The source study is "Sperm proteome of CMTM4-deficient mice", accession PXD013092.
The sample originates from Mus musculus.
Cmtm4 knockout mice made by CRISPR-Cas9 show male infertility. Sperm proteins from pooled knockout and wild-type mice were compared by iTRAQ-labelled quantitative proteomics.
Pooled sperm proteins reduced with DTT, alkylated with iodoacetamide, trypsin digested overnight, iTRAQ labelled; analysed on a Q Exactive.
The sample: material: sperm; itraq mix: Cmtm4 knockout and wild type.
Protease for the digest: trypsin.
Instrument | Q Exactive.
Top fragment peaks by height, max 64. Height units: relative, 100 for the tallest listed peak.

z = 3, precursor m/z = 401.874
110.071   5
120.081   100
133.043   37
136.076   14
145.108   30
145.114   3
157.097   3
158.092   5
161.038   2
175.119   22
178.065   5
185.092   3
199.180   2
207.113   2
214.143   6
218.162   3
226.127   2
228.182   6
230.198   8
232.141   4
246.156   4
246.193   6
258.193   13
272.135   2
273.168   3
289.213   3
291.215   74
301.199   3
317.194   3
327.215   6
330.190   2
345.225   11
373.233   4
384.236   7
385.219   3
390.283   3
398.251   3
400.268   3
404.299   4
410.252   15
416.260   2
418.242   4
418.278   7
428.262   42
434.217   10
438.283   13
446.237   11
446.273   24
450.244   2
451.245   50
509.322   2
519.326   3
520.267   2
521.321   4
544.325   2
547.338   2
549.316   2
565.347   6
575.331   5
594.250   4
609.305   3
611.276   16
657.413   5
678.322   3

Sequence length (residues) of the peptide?
7 residues.

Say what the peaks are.
  291.215 y1 +K[iTRAQ4plex]
  451.245 y2 +C[Carbamidomethyl]
  226.127 y2(2+)
  611.276 y3 +C[Carbamidomethyl]
  258.193 b1 +[iTRAQ4plex]-I
  345.225 b2 +S
  446.273 b3 +T
  434.217 y2-17
  594.250 y3-17
  327.215 b2-18
  428.262 b3-18
  575.331 b4-18
  230.198 a1
  418.278 a3
  120.081 imm F
  133.043 imm C(cam)
  145.108 intact tag

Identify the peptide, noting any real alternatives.
[iTRAQ4plex]-ISTFC[Carbamidomethyl]C[Carbamidomethyl]K[iTRAQ4plex] (99%)

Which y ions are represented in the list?
y1, y2 and y3.

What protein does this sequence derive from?
Prostate and testis expressed 5 (Pate5, Q9D262), residues 93 to 99.